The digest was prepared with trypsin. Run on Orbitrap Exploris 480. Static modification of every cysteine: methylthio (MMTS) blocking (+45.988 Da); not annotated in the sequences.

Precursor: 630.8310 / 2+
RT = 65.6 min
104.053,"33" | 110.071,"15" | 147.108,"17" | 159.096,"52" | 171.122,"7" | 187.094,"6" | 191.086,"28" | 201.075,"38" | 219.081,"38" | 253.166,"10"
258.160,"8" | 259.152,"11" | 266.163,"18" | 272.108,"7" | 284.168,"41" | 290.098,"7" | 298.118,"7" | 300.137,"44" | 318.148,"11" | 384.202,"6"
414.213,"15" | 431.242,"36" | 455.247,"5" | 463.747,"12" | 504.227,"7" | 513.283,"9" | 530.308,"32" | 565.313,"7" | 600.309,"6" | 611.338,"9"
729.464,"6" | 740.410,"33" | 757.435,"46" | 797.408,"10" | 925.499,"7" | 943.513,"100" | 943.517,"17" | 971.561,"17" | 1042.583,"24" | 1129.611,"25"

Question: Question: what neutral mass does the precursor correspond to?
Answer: 1259.647 Da, which is the difference m/z − 1.00728 multiplied by 2.

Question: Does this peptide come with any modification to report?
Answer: No, none.

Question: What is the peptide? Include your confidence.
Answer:
* MSVWQVVFHK - very strong

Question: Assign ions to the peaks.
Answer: 104.05: immonium M, 110.07: immonium H, 191.09: a2, 219.08: b2, 266.16: y2-H2O, 284.17: y2, 300.14: b3-H2O, 318.15: b3, 384.20: internal VFH, 414.21: y3-NH3, 431.24: y3, 463.75: y7-NH3 2+, 504.23: b4, 513.28: y4-NH3, 530.31: y4, 565.31: y9 2+, 740.41: y6-NH3, 757.44: y6, 943.51: y7, 1042.58: y8, 1129.61: y9

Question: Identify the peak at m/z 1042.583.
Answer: You are looking at y8 at m/z 1042.583, which corresponds to the last 8 residues (VWQVVFHK), charge 1+.

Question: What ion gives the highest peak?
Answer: It is y7 at m/z 943.513: the last 7 residues (WQVVFHK), charge 1+.